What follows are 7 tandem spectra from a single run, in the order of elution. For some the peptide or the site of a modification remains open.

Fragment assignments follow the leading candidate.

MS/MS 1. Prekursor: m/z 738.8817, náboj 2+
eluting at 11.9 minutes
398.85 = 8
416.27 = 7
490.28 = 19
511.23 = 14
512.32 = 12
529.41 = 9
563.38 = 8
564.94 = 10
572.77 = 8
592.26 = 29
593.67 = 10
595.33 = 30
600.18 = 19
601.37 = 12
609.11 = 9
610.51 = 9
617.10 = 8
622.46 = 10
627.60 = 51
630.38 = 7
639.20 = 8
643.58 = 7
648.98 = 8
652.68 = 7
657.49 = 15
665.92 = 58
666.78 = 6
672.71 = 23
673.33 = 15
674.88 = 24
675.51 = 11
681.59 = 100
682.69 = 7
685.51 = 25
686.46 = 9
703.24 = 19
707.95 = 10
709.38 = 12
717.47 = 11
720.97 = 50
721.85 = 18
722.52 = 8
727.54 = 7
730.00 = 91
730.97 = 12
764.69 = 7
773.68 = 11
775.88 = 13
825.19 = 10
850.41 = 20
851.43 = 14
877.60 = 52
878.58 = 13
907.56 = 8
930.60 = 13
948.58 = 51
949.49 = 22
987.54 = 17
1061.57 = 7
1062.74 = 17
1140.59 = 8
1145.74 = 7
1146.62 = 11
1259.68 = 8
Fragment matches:
* 681.59 = y13^2+
* 730.00 = precursor-H2O^2+
* 665.92 = b13^2+
* 877.60 = y8
* 627.60 = y6
* 948.58 = y9
* 595.33 = y11^2+
* 949.49 = y9 isotope
* 850.41 = b8
* 600.18 = b6
* 490.28 = y5
* 987.54 = b9
* 511.23 = b5-H2O
* 851.43 = b8 isotope
* 930.60 = y9-H2O
* 878.58 = y8 isotope
* 529.41 = b5
* 722.52 = y7-H2O
* 1259.68 = b12
* 1145.74 = b11
* 1061.57 = y10
* 630.38 = b12^2+
* 416.27 = b4
Top candidate: N(deam)GDKIAHLHSANAK
Reliability: high, 95%
Runners-up: none found
Modifications: deamidation on N1 | Elemental formula: C62H101N21O21 | Calculated mass: 1475.7481 Da | Cleavages seen: 10 of 13

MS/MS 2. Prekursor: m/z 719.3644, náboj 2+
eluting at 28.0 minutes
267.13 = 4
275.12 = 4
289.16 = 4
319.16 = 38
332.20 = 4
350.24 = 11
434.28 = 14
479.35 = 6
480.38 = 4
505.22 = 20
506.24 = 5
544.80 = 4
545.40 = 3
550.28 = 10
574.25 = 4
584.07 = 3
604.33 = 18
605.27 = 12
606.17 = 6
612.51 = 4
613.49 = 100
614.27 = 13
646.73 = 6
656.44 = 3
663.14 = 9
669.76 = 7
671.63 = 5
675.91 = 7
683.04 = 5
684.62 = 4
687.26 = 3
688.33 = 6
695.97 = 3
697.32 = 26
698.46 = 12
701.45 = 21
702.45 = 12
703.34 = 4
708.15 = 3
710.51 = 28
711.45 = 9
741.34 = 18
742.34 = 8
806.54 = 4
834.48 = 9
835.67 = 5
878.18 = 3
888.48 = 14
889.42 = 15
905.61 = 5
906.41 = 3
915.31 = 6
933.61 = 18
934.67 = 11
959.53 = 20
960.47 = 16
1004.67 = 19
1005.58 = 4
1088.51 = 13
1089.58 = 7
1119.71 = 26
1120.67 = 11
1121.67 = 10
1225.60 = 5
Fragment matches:
* 613.49 = y11^2+
* 319.16 = y3
* 710.51 = precursor-H2O^2+
* 1119.71 = b10
* 697.32 = b6
* 505.22 = y5
* 959.53 = y9
* 1004.67 = b9
* 741.34 = y7
* 604.33 = y6
* 933.61 = b8
* 960.47 = y9 isotope
* 888.48 = y8
* 434.28 = y4
* 1088.51 = y10
* 698.46 = b6 isotope
* 1120.67 = b10 isotope
* 934.67 = b8 isotope
* 350.24 = b3
* 550.28 = b5
* 834.48 = b7
* 663.14 = y12^2+
* 742.34 = y7 isotope
* 1089.58 = y10 isotope
* 479.35 = b4
* 506.24 = y5 isotope
* 1225.60 = y11
* 905.61 = a8
* 835.67 = b7 isotope
* 806.54 = a7
* 332.20 = b3-H2O
* 544.80 = y10^2+
* 1005.58 = b9 isotope
Top candidate: IVHEAFHVAN(deam)SGR
Reliability: very high, 99%
Runners-up: none found
Modifications: deamidation on N10 | Elemental formula: C63H96N20O19 | Calculated mass: 1436.7161 Da | Cleavages seen: 10 of 12

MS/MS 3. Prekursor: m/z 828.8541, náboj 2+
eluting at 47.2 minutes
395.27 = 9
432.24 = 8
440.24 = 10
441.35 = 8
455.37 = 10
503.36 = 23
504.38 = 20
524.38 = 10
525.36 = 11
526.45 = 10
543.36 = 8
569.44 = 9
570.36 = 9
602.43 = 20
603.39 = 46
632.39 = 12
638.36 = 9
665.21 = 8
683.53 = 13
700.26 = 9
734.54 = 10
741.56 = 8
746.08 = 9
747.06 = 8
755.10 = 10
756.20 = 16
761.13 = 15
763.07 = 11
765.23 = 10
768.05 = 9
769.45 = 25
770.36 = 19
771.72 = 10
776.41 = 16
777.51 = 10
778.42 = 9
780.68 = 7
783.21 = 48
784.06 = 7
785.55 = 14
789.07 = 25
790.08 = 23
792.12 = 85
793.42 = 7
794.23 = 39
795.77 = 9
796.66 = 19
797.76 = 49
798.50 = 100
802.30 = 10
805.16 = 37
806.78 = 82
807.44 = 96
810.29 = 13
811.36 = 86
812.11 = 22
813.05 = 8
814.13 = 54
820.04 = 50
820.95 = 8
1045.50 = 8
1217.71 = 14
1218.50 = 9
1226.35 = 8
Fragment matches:
* 820.04 = precursor-H2O^2+
* 769.45 = y6
* 632.39 = y5
* 440.24 = b4
* 1045.50 = y8
Top candidate: (cam)-GPLDGDFEHNDNNR
Reliability: very low, 35%
Runners-up: none found

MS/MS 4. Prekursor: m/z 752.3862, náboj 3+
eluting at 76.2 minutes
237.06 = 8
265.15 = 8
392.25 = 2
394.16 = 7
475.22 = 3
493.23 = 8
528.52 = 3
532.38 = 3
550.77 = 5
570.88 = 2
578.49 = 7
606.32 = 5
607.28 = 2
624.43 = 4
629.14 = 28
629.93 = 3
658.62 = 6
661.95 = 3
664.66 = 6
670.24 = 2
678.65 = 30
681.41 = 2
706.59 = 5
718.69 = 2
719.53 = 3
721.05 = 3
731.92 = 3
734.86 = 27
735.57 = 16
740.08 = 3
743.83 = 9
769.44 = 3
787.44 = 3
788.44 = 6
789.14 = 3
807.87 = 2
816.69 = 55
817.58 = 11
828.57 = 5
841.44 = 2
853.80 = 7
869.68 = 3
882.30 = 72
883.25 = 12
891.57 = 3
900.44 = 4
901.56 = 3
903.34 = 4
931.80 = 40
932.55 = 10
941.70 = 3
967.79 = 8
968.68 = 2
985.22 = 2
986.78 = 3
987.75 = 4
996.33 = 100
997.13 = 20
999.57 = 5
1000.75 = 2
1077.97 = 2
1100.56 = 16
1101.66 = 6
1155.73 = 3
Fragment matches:
* 996.33 = y16^2+
* 882.30 = y14^2+
* 816.69 = y13^2+
* 931.80 = y15^2+
* 678.65 = y11^2+
* 629.14 = y10^2+
* 734.86 = y12^2+
* 1100.56 = y9
* 493.23 = b4
* 237.06 = a2
* 265.15 = b2
* 578.49 = b9^2+
* 394.16 = b3
* 1101.66 = y9 isotope
* 606.32 = b5-H2O
* 999.57 = b8
* 550.77 = y9^2+
* 900.44 = b7
* 624.43 = b5
* 787.44 = b6
* 475.22 = b4-H2O
* 901.56 = b7 isotope
* 869.68 = b14^2+
* 1155.73 = b9
* 1000.75 = b8 isotope
* 607.28 = b5-H2O isotope
Top candidate: TYEVMYIVRPNIEEDAK(cam)K
Reliability: very low, 35%
Runners-up: TYEVMYIVRPNIEED(cam)AKK (very low, 15%); TYEVMYIVRPNIE(cam)EDAKK (very low, 10%); TYEVMYIVRPNIEE(cam)DAKK (very low, 10%)
Too few site-determining ions to place the modification firmly.

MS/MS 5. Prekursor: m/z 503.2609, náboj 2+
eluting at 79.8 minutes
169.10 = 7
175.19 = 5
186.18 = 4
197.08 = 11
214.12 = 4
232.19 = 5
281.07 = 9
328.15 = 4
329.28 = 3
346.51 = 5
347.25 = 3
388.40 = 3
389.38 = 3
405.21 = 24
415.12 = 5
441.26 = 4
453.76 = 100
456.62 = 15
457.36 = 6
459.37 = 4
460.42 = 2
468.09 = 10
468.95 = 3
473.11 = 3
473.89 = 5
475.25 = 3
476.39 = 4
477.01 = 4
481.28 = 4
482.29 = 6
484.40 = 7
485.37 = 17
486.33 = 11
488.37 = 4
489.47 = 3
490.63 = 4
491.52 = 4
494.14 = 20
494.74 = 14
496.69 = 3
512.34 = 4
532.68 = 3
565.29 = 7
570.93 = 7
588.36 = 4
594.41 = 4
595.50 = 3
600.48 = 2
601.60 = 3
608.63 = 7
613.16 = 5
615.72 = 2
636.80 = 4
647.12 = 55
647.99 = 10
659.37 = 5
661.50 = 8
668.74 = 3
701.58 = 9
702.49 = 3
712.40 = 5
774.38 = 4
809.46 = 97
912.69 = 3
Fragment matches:
* 453.76 = y8^2+
* 809.46 = y7
* 405.21 = y7^2+
* 197.08 = b2
* 169.10 = a2
* 565.29 = y5
* 232.19 = y2
* 659.37 = b6
* 712.40 = y6
* 175.19 = y1
* 774.38 = b7
* 214.12 = y2-H2O
* 441.26 = b4
* 512.34 = b5
* 347.25 = y3
Top candidate: VPPFAFN(deam)GR
Reliability: very high, 98%
Runners-up: none found
Modifications: deamidation on N7 | Elemental formula: C48H68N12O12 | Calculated mass: 1004.5080 Da | Cleavages seen: 8 of 8

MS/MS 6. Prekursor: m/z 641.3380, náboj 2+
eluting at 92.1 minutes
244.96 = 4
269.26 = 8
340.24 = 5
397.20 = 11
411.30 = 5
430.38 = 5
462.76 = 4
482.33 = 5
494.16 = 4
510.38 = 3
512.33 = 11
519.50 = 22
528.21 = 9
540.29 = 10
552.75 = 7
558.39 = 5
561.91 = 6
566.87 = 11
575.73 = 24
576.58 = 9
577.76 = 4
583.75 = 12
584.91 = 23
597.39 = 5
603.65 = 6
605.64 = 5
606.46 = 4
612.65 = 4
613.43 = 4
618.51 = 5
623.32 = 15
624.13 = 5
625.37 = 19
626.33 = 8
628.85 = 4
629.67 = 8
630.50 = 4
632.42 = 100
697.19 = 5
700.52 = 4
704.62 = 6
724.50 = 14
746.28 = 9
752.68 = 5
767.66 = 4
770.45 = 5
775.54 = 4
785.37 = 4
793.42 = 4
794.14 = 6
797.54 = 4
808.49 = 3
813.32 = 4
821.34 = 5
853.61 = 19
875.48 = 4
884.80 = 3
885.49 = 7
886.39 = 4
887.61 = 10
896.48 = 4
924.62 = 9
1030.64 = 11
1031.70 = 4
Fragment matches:
* 632.42 = precursor-H2O^2+
* 519.50 = y9^2+
* 625.37 = y5
* 853.61 = y7
* 724.50 = y6
* 397.20 = y3
* 512.33 = y4
* 540.29 = b5-H2O
* 924.62 = y8
* 626.33 = y5 isotope
* 269.26 = y2
* 885.49 = b8
* 770.45 = b7
* 558.39 = b5
* 411.30 = b4-H2O
* 340.24 = b3-H2O
* 886.39 = b8 isotope
Top candidate: EN(deam)LAEVLDKHL
Reliability: very high, 98%
Runners-up: none found
Modifications: deamidation on N2 | Elemental formula: C56H92N14O20 | Calculated mass: 1280.6612 Da | Cleavages seen: 8 of 10

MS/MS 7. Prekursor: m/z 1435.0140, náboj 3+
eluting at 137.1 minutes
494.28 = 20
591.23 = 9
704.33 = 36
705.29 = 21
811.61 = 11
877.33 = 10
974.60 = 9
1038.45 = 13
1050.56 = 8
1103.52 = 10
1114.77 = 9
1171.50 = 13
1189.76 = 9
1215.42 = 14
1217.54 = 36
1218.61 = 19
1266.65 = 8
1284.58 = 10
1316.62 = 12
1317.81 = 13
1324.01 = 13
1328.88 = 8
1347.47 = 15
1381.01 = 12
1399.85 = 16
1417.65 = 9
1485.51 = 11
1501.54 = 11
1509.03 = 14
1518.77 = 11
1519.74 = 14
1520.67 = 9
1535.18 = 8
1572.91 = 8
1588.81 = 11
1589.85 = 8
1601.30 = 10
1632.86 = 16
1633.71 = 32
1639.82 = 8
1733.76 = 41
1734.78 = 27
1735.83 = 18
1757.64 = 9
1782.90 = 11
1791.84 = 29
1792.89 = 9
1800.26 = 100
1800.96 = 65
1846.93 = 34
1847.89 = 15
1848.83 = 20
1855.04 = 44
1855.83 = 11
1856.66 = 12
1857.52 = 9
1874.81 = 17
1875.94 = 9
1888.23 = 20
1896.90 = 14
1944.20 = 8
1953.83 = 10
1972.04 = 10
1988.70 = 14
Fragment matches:
* 1800.26 = y33^2+
* 1855.04 = b34^2+
* 1733.76 = y15
* 704.33 = b6
* 1217.54 = y10
* 1846.93 = y16
* 1734.78 = y15 isotope
* 705.29 = b6 isotope
* 494.28 = y4
* 1218.61 = y10 isotope
* 1632.86 = y14
* 1847.89 = y16 isotope
* 1988.70 = b37-H2O^2+ or b18
* 1317.81 = y11 isotope
* 1316.62 = y11
* 1485.51 = b28-H2O^2+
* 811.61 = y7
* 1501.54 = y13-NH3
* 1518.77 = y13
* 1588.81 = b14
* 1601.30 = b30^2+
* 1953.83 = b36^2+
* 591.23 = b5
* 974.60 = y8
* 1589.85 = b14 isotope
* 1328.88 = b12
Top candidate: GKEIYIPLNNDAMEN(deam)GDLGAINLLTNSDVDQYTDTPSYK
Reliability: very low, 25%
Runners-up: GKEIYIPLNNDAMENGDLGAINLLTN(deam)SDVDQYTDTPSYK (very low, 25%); GKEIYIPLNNDAMENGDLGAIN(deam)LLTNSDVDQYTDTPSYK (very low, 15%); GKEIYIPLNNDAMENGDLGAINLLTNSDVDQ(deam)YTDTPSYK (very low, 15%)
Too few site-determining ions to place the modification firmly.

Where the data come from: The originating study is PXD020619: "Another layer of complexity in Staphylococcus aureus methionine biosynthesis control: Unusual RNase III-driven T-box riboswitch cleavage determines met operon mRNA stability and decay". Biological source: Staphylococcus aureus subsp. aureus str. Newman. Sample conditions: strain: Newman; material: cells; medium: chemically defined medium without methionine; treatment: methionine addition after methionine deprivation; dose: 10 mM methionine; time: 240 min after methionine addition; method: Orbitrap Elite, label-free. The proteins were cleaved with trypsin. Fragmentation technique: CID. Fragment tolerance: 0.5 m/z.